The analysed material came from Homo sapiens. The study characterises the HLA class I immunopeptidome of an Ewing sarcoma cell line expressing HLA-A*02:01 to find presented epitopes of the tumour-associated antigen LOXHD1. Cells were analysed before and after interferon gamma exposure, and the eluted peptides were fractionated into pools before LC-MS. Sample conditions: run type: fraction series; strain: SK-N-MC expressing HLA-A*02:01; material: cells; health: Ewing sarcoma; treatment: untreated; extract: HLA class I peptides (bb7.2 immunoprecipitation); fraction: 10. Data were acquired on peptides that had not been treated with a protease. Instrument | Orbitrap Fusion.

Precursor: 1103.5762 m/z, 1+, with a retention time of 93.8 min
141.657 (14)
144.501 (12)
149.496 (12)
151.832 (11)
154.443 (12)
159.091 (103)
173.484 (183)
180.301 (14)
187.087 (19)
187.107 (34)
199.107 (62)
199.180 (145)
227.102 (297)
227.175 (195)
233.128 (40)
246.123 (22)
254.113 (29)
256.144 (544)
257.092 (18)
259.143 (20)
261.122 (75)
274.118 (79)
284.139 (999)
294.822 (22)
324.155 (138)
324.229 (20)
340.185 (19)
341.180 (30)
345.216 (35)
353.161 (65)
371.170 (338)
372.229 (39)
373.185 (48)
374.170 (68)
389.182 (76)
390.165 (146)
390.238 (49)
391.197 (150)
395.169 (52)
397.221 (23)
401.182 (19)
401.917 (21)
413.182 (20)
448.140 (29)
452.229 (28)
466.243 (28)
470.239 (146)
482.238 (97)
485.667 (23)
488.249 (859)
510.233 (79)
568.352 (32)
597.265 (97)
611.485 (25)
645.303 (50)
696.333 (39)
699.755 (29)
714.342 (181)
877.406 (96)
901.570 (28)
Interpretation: LLYPEPWSV
Chance of being right: 99%
Modified residues: none
Formula: C55H78N10O14
Precursor mass error: -0.9 ppm
Matched intensity: 48%
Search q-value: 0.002
Observed mass: 1102.569 Da
Residues whose order the peaks leave open: P4-E5, W7-V9
Labelled peaks: 159.091 Imm-W; 187.107 y2-H2O; 199.180 a2; 227.175 b2; 324.155 internal PEP; 353.161 internal PWS-H2O; 371.170 internal PWS; 373.185 y3-H2O; 390.165 internal YPE; 390.238 b3; 391.197 y3; 395.169 internal EPW-H2O; 413.182 internal EPW; 470.239 y4-H2O; 488.249 y4; 510.233 internal PEPW; 597.265 internal PEPWS; 696.333 y6-H2O; 714.342 y6; 877.406 y7